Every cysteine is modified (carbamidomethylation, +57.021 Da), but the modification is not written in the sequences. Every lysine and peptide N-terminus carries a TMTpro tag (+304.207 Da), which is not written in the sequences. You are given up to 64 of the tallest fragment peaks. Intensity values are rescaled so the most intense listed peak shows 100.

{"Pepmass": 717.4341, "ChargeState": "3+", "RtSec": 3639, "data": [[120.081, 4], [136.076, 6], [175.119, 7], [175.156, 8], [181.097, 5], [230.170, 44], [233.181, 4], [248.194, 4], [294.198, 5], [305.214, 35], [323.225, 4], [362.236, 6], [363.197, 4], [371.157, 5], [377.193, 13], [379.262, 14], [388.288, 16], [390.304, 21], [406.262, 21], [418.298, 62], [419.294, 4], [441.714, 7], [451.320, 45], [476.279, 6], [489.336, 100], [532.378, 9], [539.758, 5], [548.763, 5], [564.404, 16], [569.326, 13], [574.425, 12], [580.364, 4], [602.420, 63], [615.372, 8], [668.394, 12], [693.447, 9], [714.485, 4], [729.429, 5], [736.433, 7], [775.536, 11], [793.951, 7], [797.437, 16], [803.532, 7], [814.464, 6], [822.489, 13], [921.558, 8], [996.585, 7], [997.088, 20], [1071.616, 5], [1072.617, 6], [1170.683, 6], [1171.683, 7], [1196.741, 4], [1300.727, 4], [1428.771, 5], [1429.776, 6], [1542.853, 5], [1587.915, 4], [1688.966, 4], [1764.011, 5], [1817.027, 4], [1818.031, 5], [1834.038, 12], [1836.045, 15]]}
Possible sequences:
1) TYVEKVEELK, 99%
Mods: only the fixed ones; Precursor mass error: -0.5 ppm; Explained intensity: 26%; Bond coverage: 9 of 9; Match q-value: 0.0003; Neutral mass: 2149.280 Da; Order not fixed by the main ion series: none
Labelled peaks:
451.32  y1
564.40  y2
693.45  y3
822.49  y4
921.56  y5
406.26  b1
569.33  b2
668.39  b3
797.44  b4
615.37  b5^2
729.43  b7^2
793.95  b8^2
136.08  imm(Y)
305.21  tag ion

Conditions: The sample analysed here came from Rattus norvegicus. Sample conditions: material: whole brain. enzyme=trypsin. The instrument was Orbitrap Fusion, and the fragmentation method was HCD.